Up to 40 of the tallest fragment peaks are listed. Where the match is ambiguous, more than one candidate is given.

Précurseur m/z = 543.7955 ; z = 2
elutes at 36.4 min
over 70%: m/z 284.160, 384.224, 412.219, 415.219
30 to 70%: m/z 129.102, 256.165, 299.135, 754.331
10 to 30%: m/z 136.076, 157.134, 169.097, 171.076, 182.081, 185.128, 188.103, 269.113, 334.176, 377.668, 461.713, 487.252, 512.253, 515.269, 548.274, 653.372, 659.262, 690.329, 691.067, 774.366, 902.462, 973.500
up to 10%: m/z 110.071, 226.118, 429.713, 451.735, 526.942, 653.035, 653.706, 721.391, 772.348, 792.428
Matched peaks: 136.08 -> imm Y; 157.13 -> a2; 182.08 -> y1; 185.13 -> b2; 269.11 -> y2; 451.74 -> y7++; 487.25 -> y8++; 774.37 -> y6; 902.46 -> y7; 973.50 -> y8
Peptide matches:
- IAKKVYDSY, probability 99%
Modifications: none
Molecular formula: C51H79N11O15
Monoisotopic mass: 1085.5757 Da
Precursor error: +0.7 ppm
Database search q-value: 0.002
Species: Homo sapiens
Precursor neutral mass: 1085.576 Da

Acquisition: Organism(s): Homo sapiens. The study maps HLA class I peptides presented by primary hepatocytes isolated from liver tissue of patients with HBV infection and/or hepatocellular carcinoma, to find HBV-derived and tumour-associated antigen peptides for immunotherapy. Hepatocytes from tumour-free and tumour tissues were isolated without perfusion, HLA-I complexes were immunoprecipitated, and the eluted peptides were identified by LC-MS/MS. Sample details: extract: HLA-I bound peptides (immunoprecipitation). A protease was not used on the sample before the peptides were measured. Instrument and fragmentation method: Orbitrap Fusion Lumos, HCD.